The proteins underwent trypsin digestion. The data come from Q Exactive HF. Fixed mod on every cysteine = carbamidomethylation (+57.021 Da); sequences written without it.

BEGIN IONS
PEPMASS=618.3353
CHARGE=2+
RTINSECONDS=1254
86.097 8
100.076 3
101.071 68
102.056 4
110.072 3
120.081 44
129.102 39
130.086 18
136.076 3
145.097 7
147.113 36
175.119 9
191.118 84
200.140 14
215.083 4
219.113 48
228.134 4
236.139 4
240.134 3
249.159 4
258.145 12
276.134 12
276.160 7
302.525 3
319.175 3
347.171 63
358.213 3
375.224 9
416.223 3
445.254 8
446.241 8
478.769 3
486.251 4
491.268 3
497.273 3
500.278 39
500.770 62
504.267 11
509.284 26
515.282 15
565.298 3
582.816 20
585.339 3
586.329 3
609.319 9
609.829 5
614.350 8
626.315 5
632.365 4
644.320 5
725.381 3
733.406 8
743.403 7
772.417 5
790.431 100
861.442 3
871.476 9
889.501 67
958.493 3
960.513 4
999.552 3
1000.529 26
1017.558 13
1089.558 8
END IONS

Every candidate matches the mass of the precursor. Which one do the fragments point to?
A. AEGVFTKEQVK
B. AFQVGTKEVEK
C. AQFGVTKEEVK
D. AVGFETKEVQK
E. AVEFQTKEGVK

Option B. Counting the matched b and y ions gives 3 for A, 17 for B, 11 for C, 4 for D and 3 for E.

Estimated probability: 99%
Annotated peaks:
  147.113 y1
  375.224 y3
  504.267 y4
  632.365 y5
  733.406 y6
  790.431 y7
  889.501 y8
  445.254 y8^2
  1017.558 y9
  509.284 y9^2
  582.816 y10^2
  219.113 b2
  347.171 b3
  446.241 b4
  861.442 b8
  960.513 b9
  1089.558 b10
  129.102 y1-H2O
  130.086 y1-NH3
  258.145 y2-H2O
  486.251 y4-H2O
  614.350 y5-H2O
  772.417 y7-H2O
  999.552 y9-H2O
  1000.529 y9-NH3
  500.278 y9-H2O^2
  500.770 y9-NH3^2
  191.118 a2
  319.175 a3
  609.829 prec-NH3^2
  200.140 internal QV-CO
  228.134 internal QV
  276.134 internal FQ
  101.071 Imm-Q
  102.056 Imm-E
  120.081 Imm-F